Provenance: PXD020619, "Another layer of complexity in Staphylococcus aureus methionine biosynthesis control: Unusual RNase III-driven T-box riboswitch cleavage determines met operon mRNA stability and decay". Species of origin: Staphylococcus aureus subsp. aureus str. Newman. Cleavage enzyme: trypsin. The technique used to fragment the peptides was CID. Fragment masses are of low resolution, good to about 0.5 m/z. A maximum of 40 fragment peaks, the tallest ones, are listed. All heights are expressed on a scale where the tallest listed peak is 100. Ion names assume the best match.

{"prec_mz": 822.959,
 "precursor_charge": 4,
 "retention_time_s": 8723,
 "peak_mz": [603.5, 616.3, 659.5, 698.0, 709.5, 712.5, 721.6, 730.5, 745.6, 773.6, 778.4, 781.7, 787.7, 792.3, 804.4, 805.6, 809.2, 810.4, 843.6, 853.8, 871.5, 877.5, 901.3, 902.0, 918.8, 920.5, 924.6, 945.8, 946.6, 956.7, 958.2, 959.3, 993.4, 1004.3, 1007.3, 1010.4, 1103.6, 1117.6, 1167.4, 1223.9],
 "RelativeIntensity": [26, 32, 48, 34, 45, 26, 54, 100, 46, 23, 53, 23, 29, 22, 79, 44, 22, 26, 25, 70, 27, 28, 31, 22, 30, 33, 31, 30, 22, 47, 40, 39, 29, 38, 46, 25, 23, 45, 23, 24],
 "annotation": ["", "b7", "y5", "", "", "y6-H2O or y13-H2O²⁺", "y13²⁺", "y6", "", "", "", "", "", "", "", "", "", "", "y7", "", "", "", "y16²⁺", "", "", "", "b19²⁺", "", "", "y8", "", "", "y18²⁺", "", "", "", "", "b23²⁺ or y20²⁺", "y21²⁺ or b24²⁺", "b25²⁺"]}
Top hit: LAAAFAAGSPVVLK[Label:13C(6)15N(2)]PSEETPFAAVILAEIFDK[Label:13C(6)15N(2)]
Match confidence: very likely
Runners-up: nothing close
Modifications: a heavy SILAC label on K14 and a heavy SILAC label on K32 | Molecular formula: C142[13C]12H242N30[15N]4O44 | Calculated monoisotopic mass: 3287.8028 Da | Bond coverage: 8 of 31 | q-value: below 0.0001 | From protein: Putative aldehyde dehydrogenase (SAV2122, Q99SD6) | Location: 157-188 | Protein's organism: Staphylococcus aureus | Residues the ladder does not order: L1-A7, G8-K14, P15-S16, E17-T19, P20-V24, E28-K32